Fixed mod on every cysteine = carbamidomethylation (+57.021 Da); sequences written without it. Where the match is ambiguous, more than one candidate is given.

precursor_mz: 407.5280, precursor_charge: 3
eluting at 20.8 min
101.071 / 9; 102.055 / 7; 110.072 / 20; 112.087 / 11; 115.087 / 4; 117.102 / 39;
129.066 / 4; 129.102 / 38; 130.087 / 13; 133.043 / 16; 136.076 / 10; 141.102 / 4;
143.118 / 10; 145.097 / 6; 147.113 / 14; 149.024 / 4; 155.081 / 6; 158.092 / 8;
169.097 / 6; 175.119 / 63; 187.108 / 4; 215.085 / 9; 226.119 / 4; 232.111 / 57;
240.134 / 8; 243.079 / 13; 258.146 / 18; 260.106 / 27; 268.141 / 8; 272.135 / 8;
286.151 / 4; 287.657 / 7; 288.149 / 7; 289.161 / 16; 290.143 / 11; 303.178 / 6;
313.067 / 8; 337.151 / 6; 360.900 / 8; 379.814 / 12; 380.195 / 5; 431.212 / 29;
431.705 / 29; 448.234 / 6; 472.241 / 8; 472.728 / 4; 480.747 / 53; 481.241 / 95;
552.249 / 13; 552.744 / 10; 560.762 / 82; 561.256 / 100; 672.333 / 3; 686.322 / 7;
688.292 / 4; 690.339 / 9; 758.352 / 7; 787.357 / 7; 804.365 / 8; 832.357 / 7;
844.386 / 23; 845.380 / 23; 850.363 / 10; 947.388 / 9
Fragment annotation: 175.119 -> y1 | 290.143 -> y2 | 288.149 -> y4^2 | 431.705 -> y7^2 | 481.241 -> y8^2 | 561.256 -> y9^2 | 260.106 -> b2 | 158.092 -> y1-NH3 | 272.135 -> y2-H2O | 686.322 -> y5-H2O | 758.352 -> y6-NH3 | 844.386 -> y7-H2O | 845.380 -> y7-NH3 | 472.241 -> y8-H2O^2 | 472.728 -> y8-NH3^2 | 552.249 -> y9-H2O^2 | 552.744 -> y9-NH3^2 | 232.111 -> a2 | 169.097 -> internal-VS-H2O | 187.108 -> internal-VS | 240.134 -> internal-VSA-H2O | 258.146 -> internal-VSA | 268.141 -> internal-ER-H2O | 286.151 -> internal-ER | 102.055 -> imm E | 112.087 -> imm R-NH3 | 133.043 -> imm C(cam)
Candidate sequences:
1) VCVSAEREN[+0.9840]R | almost certain, 99%
Share of listed intensity explained: 54%
Bond coverage: 6 of 9
Order not shown by the fragments: S4-E6, R7-E8

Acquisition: Species sampled: Homo sapiens. The sample: material: ejaculated spermatozoa. The sample was digested using trypsin. MS2 fragmentation method: HCD.